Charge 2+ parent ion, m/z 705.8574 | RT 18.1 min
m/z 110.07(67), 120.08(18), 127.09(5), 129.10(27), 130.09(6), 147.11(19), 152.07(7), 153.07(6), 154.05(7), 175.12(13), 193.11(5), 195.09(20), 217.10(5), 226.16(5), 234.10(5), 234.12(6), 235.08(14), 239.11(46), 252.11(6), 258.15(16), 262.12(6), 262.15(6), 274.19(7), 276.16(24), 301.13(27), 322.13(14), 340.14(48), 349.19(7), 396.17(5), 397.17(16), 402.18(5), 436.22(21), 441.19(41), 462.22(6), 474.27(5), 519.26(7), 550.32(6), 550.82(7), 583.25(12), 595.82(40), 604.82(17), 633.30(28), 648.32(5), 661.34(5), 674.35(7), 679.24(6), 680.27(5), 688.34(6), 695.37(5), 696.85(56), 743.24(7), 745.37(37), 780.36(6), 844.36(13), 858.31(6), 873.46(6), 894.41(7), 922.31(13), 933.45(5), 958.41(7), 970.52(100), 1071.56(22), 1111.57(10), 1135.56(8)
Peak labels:
147.11 → y1+ +K
276.16 → y2+ +E
462.22 → y4+ +GE
648.32 → y6+ +SV
745.37 → y7+ +P
970.52 → y9+ +PK
604.82 → y11++ +HT
340.14 → b3+ +AMH
441.19 → b4+ +T
1135.56 → b11+
129.10 → y1-H2O+
130.09 → y1-NH3+
258.15 → y2-H2O+
595.82 → y11-H2O++
661.34 → y12-H2O++
322.13 → b3-H2O+
696.85 → p-H2O++
226.16 → int. PK
239.11 → int. HT
110.07 → H immonium
Suggested sequence: AMHTPKPSVGEEK
Probability: 0.99
Formula: C60H99N17O20S; Theoretical neutral mass: 1409.6973 Da; Protein match: Proliferation marker protein Ki-67 (MKI67, P46013); Position in protein: 1295-1307; Organism: Homo sapiens; Neutral mass: 1409.700 Da

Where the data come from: This sample is of Homo sapiens origin. Sample details: treatment: SP1 motif DNA; method: label-free; digestion: trypsin and LysC. Digestion: trypsin. Ions fragmented via HCD.